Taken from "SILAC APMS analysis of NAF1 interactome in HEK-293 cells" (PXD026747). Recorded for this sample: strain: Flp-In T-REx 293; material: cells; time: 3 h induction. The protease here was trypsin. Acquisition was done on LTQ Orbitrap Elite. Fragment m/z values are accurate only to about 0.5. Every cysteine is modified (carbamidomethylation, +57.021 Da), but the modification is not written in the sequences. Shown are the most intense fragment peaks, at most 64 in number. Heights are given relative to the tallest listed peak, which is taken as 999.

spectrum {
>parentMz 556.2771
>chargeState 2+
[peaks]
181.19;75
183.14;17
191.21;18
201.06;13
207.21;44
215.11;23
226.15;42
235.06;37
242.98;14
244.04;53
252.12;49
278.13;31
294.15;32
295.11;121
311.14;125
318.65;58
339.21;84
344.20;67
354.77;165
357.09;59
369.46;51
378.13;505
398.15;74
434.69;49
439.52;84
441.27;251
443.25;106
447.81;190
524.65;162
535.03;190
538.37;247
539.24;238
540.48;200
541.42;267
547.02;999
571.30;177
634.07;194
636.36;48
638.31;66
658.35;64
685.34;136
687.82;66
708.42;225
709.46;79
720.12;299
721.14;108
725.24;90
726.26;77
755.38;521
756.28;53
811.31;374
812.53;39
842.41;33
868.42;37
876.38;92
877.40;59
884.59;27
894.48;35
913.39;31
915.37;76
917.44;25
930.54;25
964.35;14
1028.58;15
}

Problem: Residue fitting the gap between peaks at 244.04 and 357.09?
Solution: The gap equals 113.05 and corresponds to leucine or isoleucine (L/I), which has a residue mass of 113.08.

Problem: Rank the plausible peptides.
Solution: ENLPQDYAR[+6.0201] (99%)

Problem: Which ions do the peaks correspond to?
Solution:
  547.02 prec-18^2
  755.38 y6
  378.13 y6^2
  339.21 b3-18
  181.19 y1
  398.15 y3-17
  658.35 y5
  357.09 b3
  756.28 y6 M+1
  244.04 b2
  252.12 y2
  434.69 y7^2
  226.15 b2-18
  868.42 y7
  235.06 y2-17
  842.41 b7-18
  913.39 b8-18